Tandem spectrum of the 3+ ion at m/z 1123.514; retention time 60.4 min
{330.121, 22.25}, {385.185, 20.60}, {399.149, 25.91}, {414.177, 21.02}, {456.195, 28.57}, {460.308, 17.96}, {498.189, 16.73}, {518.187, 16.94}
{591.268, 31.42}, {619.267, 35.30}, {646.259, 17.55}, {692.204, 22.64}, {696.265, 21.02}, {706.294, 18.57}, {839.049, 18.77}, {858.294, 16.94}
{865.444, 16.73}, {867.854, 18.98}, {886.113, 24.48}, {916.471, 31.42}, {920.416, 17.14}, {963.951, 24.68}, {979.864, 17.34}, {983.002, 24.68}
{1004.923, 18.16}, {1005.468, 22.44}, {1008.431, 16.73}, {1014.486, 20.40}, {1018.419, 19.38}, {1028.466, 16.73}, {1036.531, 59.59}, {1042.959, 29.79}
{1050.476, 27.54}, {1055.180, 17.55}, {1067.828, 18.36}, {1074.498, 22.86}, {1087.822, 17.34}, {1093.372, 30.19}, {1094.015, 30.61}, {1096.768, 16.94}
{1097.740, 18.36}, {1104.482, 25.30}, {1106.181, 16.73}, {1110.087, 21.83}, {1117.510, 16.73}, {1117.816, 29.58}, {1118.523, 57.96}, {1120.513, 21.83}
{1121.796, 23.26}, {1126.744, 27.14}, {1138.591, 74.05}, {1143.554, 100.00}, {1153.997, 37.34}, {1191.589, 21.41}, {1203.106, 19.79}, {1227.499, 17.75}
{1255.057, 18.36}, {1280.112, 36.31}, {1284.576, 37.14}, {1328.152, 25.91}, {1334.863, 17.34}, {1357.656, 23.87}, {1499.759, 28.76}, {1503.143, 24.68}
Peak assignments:
* 460.308 = y4
* 865.444 = y18^2
* 1036.531 = y21^2 +QLT
* 1110.087 = y22^2 +F
* 1138.591 = y23^2 +G
* 330.121 = b3 +EAE
* 692.204 = b6 +SC[Carbamidomethyl]D
* 1093.372 = b9 +C[Carbamidomethyl]LQ
* 399.149 = b4-H2O
* 1008.431 = b17-H2O^2
* 1503.143 = b29-NH3^2
* 1117.510 = precursor-H2O^3
Proposed sequence: EAESC[Carbamidomethyl]DC[Carbamidomethyl]LQGFQLTH[Carbamidomethyl]SLGGGTGSGMGTLLISK, probability 0.20; alternatively EAESC[Carbamidomethyl]DC[Carbamidomethyl]LQGFQLTHSLGGGTGSGM[Carbamidomethyl]GTLLISK, probability 0.10; alternatively EAESC[Carbamidomethyl]DC[Carbamidomethyl]LQGFQLTH[Carbamidomethyl]SLGGGTGSGMGTLLLSK, probability 0.05; alternatively something unlisted, probability 0.65
Measured neutral mass: 3367.520 Da

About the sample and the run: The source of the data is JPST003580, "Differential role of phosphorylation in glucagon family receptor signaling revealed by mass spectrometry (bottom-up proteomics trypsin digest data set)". Species of origin: Homo sapiens. Conditions of this sample: strain: FreeStyle 293-F; material: cells; treatment: vehicle (DMSO); time: 10 min. Cleaved with trypsin.